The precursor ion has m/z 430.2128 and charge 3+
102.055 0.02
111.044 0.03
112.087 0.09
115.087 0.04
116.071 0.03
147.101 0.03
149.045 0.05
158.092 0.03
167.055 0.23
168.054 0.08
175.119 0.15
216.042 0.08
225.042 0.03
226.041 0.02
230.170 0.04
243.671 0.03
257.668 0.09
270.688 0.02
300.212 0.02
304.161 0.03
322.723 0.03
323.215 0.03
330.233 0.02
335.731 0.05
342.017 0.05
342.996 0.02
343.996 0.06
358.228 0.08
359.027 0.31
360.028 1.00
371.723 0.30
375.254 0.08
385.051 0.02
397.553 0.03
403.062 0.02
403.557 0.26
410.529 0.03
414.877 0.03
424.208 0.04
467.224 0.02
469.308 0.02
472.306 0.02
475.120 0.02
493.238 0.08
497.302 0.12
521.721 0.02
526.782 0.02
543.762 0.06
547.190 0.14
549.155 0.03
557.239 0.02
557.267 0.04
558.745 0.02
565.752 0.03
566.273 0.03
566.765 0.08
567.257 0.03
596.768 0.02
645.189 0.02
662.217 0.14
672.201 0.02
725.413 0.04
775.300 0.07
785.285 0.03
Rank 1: [TMT6plex]-QRLDY[Phospho]ER (0.99)
Mods: a TMT 6/10/11-plex tag on the N-terminus and phosphorylation on Y5
Molecular formula: C49[13C]4H87N15[15N]O19P
Calculated monoisotopic mass: 1287.6176 Da
Precursor mass error: -0.8 ppm
Share of listed intensity explained: 34%
Bonds covered: 6 of 6
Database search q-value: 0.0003
Residues whose order the peaks leave open: none
Explained peaks:
102.055 0.02 imm. E
111.044 0.03 unassigned
112.087 0.09 imm. R-NH3
115.087 0.04 unassigned
116.071 0.03 unassigned
147.101 0.03 unassigned
149.045 0.05 unassigned
158.092 0.03 y1-NH3
167.055 0.23 unassigned
168.054 0.08 unassigned
175.119 0.15 y1
216.042 0.08 imm. Y(ph)
225.042 0.03 unassigned
226.041 0.02 unassigned
230.170 0.04 tag ion
243.671 0.03 unassigned
257.668 0.09 b2++
270.688 0.02 unassigned
300.212 0.02 unassigned
304.161 0.03 y2
322.723 0.03 unassigned
323.215 0.03 unassigned
330.233 0.02 a1
335.731 0.05 unassigned
342.017 0.05 unassigned
342.996 0.02 unassigned
343.996 0.06 unassigned
358.228 0.08 b1
359.027 0.31 unassigned
360.028 1.00 unassigned
371.723 0.30 b4++
375.254 0.08 unassigned
385.051 0.02 unassigned
397.553 0.03 parent-H3PO4+++
403.062 0.02 unassigned
403.557 0.26 unassigned
410.529 0.03 unassigned
414.877 0.03 unassigned
424.208 0.04 parent-H2O+++
467.224 0.02 unassigned
469.308 0.02 unassigned
472.306 0.02 unassigned
475.120 0.02 unassigned
493.238 0.08 b5++
497.302 0.12 b2-NH3
521.721 0.02 unassigned
526.782 0.02 unassigned
543.762 0.06 unassigned
547.190 0.14 y3
549.155 0.03 unassigned
557.239 0.02 unassigned
557.267 0.04 unassigned
558.745 0.02 unassigned
565.752 0.03 unassigned
566.273 0.03 unassigned
566.765 0.08 unassigned
567.257 0.03 unassigned
596.768 0.02 unassigned
645.189 0.02 y4-NH3
662.217 0.14 y4
672.201 0.02 unassigned
725.413 0.04 b4-NH3
775.300 0.07 y5
785.285 0.03 unassigned

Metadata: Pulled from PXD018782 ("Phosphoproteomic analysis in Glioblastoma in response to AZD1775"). Material from Homo sapiens was analysed. The study characterises how the WEE1 inhibitor AZD1775 changes tyrosine and motif-specific serine/threonine phosphorylation in glioblastoma patient-derived xenograft lines. Tumour tissue samples were TMT-labelled and multiplexed, then phosphopeptides were enriched and measured by LC-MS/MS, so each run holds several treatment conditions. Sample conditions: strain: patient-derived xenograft line GBM12; material: glioblastoma xenograft tumour tissue; health: glioblastoma; method: TMT10plex labelling. Protease used: trypsin. Fragmentation = HCD.